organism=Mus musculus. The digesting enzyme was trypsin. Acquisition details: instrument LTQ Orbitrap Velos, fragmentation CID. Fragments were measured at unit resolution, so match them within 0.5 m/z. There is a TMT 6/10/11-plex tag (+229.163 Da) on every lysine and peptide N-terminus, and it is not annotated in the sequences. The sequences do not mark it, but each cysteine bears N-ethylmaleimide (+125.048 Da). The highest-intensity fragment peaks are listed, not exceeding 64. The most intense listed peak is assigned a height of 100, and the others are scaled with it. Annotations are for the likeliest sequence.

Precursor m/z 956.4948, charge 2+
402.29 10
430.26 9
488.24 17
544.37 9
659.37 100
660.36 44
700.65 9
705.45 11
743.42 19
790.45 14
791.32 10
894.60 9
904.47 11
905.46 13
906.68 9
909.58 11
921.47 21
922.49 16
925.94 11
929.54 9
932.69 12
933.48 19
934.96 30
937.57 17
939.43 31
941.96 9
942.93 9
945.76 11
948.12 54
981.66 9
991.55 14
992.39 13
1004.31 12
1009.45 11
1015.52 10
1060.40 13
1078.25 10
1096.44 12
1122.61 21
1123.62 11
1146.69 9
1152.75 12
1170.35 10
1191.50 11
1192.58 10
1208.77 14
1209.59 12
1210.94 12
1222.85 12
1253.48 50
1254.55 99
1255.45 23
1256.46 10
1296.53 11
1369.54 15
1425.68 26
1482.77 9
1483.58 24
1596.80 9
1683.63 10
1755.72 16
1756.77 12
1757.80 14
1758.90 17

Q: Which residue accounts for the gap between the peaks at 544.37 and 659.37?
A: The residue mass of aspartate (D) is 115.03, which matches the gap of 115.00.

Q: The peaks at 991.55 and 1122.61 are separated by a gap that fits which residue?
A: The difference is 131.06, which corresponds to methionine (M), residue mass 131.04.

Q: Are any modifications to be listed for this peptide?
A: No.

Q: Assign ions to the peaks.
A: 488.24 (y4), 991.55 (y9), 1122.61 (y10 +M), 1253.48 (y11 +M), 1482.77 (y13 +ND), 430.26 (b2 +SI), 544.37 (b3 +N), 659.37 (b4 +D), 790.45 (b5 +M), 921.47 (b6 +M), 1191.50 (b9-NH3), 402.29 (a2), 904.47 (b6-NH3 or y8), 660.36 (b4 M+1), 1123.62 (y10 M+1), 1192.58 (b9-NH3 M+1)

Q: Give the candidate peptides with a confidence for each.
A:
- SINDMMSSLSELTVR - 0.99

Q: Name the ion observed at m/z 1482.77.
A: m/z 1482.77 corresponds to y13, i.e. the last 13 residues (NDMMSSLSELTVR), charge 1+.

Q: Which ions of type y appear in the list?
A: y4, y9, y10, y11 and y13.